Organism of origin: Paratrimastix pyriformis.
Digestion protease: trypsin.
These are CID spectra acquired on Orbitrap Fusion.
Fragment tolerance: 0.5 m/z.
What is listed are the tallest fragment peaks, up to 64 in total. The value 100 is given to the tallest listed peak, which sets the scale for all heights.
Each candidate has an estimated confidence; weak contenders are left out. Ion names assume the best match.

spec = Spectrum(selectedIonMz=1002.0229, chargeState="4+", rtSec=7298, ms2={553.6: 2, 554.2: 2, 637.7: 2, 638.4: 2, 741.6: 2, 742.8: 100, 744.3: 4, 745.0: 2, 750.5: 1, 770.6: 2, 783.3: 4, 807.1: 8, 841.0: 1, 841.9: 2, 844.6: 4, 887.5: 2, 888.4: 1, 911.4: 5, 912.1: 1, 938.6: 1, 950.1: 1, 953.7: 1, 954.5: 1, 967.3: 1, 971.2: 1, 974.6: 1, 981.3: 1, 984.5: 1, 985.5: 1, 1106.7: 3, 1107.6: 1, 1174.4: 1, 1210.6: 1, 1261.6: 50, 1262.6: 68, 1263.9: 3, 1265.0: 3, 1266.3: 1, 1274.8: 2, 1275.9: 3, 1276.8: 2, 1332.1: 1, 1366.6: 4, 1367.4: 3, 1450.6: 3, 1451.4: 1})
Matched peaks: y9 = 1106.7, y11 +PA = 1274.8, b17^3 = 807.1, b20^2 +LEA = 1366.6, b22^2 +PA = 1450.6, y9 iso1 = 1107.6
Shortlist:
  (tmt)-AEEEEEVK(tmt)EEEEAEEVALEAPAPAPAPVTPK(tmt) (prob. 60%)